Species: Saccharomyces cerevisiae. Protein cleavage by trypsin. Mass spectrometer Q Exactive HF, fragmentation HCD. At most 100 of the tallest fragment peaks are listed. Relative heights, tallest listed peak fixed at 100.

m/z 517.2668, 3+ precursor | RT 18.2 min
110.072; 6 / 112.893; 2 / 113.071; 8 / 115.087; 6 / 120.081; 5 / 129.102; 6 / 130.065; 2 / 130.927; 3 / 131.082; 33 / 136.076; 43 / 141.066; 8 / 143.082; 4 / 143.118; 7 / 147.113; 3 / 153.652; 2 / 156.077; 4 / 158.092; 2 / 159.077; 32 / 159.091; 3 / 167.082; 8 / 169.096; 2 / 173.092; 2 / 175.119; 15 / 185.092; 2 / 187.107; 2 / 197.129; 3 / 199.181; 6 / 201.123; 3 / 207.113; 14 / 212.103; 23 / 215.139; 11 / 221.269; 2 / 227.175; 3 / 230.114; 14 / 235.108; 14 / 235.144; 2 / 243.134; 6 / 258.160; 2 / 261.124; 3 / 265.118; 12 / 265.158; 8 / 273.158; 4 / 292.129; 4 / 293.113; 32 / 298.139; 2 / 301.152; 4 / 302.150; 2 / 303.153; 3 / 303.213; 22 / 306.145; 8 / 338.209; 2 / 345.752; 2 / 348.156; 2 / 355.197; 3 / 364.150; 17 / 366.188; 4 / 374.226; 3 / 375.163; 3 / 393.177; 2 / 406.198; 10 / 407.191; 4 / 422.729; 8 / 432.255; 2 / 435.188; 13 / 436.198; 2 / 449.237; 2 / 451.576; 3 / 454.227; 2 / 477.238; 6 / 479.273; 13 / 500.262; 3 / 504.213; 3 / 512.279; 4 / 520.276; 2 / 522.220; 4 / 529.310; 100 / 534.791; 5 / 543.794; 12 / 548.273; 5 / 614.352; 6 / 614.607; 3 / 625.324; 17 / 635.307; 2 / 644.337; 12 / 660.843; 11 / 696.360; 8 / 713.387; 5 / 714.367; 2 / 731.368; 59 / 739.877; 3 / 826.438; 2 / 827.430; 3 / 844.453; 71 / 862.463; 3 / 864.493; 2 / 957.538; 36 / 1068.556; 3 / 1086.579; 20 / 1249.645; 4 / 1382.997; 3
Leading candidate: ASAAYEILSDPEKR
Assignment confidence: secure
Mass error: +0.1 ppm; Matched intensity: 83%; Cleavages seen: 13 of 13; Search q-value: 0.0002; Protein: Mitochondrial protein import protein MAS5 (YDJ1, P25491); Protein's organism: Saccharomyces cerevisiae; Order not fixed by the main ion series: none
Fragment ions: y1 +R at 175.119, y2 +K at 303.213, y3 +E at 432.255, y4 +P at 529.310, y4++ at 265.158, y5 +D at 644.337, y6 +S at 731.368, y6++ at 366.188, y7 +L at 844.453, y7++ at 422.729, y8 +I at 957.538, y8++ at 479.273, y9 +E at 1086.579, y9++ at 543.794, y10 +Y at 1249.645, y10++ at 625.324, y11++ +A at 660.843, y12++ +A at 696.360, y13++ +S at 739.877, b2 +AS at 159.077, b3 +A at 230.114, b4 +A at 301.152, y1-NH3 at 158.092, y4-NH3 at 512.279, y7-H2O at 826.438, y7-NH3 at 827.430, y9-H2O++ at 534.791, b2-H2O at 141.066, b3-H2O at 212.103, a2 at 131.082, a4 at 273.158, internal AA-CO at 115.087, internal AA at 143.082, internal IL-CO at 199.181, internal LS at 201.123, internal AY-CO at 207.113, internal EI-CO at 215.139, internal IL at 227.175, internal AY at 235.108, internal EI at 243.134, internal YE-CO at 265.118, internal YE at 293.113, internal AAY at 306.145, internal PEK at 355.197, internal AYE at 364.150, internal SAAY at 393.177, internal YEI at 406.198, internal AAYE at 435.188, internal AYEI at 477.238, immonium Y at 136.076